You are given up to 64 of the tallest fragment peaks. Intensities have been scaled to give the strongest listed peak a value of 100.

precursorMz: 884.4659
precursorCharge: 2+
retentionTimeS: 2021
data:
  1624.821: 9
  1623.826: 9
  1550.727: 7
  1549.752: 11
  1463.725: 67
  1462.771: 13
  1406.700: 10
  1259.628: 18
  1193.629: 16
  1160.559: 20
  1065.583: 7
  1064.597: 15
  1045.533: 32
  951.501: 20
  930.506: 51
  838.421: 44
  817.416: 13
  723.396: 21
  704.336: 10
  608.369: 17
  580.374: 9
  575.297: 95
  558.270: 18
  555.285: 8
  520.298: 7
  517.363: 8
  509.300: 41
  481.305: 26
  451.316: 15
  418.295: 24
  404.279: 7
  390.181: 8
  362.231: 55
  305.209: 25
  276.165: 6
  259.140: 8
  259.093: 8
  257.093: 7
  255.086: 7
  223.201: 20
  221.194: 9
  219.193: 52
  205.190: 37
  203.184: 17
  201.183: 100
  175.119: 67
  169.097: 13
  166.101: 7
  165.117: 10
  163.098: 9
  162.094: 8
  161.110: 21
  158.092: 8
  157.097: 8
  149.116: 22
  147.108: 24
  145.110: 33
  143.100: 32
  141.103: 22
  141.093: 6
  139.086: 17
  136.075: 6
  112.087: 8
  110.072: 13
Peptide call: (itraq8)-GFVDDIIEPAMTR
Posterior probability: 0.99
Error: -0.4 ppm
Matched intensity: 51%
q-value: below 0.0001
Order taken from the database: P9-M11
Peak identities:
575.30 y5
175.12 y1
362.23 b1
930.51 y8
838.42 b5
509.30 b2
1045.53 y9
481.31 a2
305.21 intact tag
141.10 int PA-CO
723.40 b4
951.50 b6
1160.56 y10
1259.63 y11
558.27 y5-NH3
608.37 b3
1193.63 b8
1064.60 b7
817.42 y7
169.10 int PA
704.34 y6
1406.70 y12
580.37 a3
259.14 y2-NH3
158.09 y1-NH3
390.18 y3-NH3
112.09 R-NH3 immonium
276.17 y2

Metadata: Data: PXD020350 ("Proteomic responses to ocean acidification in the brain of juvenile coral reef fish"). The sample was taken from Acanthochromis polyacanthus. The sample: material: whole brain; time: juvenile, 5 weeks old; extract: protein, tryptic peptides, SCX fractionated; mixed channels: control and elevated CO2 (short-term, long-term, inter-generational) for sensitive and tolerant parental phenotypes. The protein sample was treated with trypsin for digestion. What were the spectra measured on? Q Exactive HF.